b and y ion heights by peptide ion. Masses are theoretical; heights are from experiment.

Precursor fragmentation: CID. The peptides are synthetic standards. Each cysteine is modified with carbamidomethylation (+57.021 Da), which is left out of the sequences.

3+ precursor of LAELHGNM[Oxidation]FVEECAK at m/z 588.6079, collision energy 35
185.128 5 b2
314.171 3 b3
318.637 1 y5²⁺
368.171 5 y6²⁺
378.181 4 y3
427.255 4 b4
441.705 15 y7²⁺
507.223 36 y4
515.223 42 y8²⁺
564.314 3 b5
564.779 49 b10²⁺
572.244 4 y9²⁺
621.336 2 b6
629.300 8 b11²⁺
636.266 100 y5
669.284 7 y11²⁺
693.822 3 b12²⁺
725.826 11 y12²⁺
735.334 40 y6
773.837 2 b13²⁺
790.348 87 y13²⁺
809.355 3 b14²⁺
825.866 28 y14²⁺
882.403 22 y7
1029.438 9 y8
1128.551 2 b10

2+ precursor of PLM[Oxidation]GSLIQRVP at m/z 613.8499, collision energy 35
211.144 8 b2
358.180 20 b3
371.240 2 y3
415.201 10 b4
499.299 100 y4
502.233 10 b5
506.784 4 b9²⁺
508.781 27 y9²⁺
556.318 24 b10²⁺
565.324 14 y10²⁺
725.467 20 y6
812.499 14 y7
869.520 53 y8
1016.556 33 y9
1129.640 2 y10

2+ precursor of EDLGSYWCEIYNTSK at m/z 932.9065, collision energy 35
335.193 7 y3
358.161 2 b3
415.182 2 b4
449.235 19 y4
502.214 4 b5
600.771 1 y9²⁺
612.299 63 y5
665.278 14 b6
682.303 3 y10²⁺
725.383 24 y6
754.330 10 y12²⁺
810.872 55 y13²⁺
851.357 20 b7
854.425 27 y7
868.385 2 y14²⁺
1011.388 7 b8
1014.456 76 y8
1140.430 9 b9
1200.535 100 y9
1253.514 22 b10
1363.599 41 y10
1416.578 12 b11
1450.631 14 y11
1507.652 20 y12
1530.621 6 b12
1631.668 5 b13
1718.700 2 b14

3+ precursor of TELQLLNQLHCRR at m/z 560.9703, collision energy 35
231.098 22 b2
314.658 1 y4²⁺
344.182 5 b3
371.200 1 y5²⁺
435.230 1 y6²⁺
472.240 3 b4
492.251 9 y7²⁺
548.793 20 y8²⁺
585.324 2 b5
605.335 26 y9²⁺
669.365 65 y10²⁺
698.408 1 b6
725.907 100 y11²⁺
790.428 7 y12²⁺

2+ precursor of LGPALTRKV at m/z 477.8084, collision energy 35
246.181 1 y2
252.169 14 y4²⁺
268.166 1 b3
339.203 4 b4
392.756 100 y7²⁺
402.282 3 y3
419.269 6 b8²⁺
421.266 40 y8²⁺
452.287 5 b5
503.330 14 y4
616.414 13 y5
687.451 5 y6
709.436 2 b7
784.504 3 y7

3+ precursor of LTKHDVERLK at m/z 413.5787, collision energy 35
147.113 2 y1
208.653 2 y3²⁺
215.139 12 b2
240.650 3 b4²⁺
298.164 15 b5²⁺
322.708 86 y5²⁺
343.234 4 b3
347.698 15 b6²⁺
380.222 19 y6²⁺
448.751 60 y7²⁺
480.293 5 b4
490.270 6 b8²⁺
512.799 100 y8²⁺
545.341 26 y4
546.812 20 b9²⁺
563.322 89 y9²⁺
595.320 31 b5
644.409 13 y5
759.436 6 y6
896.495 4 y7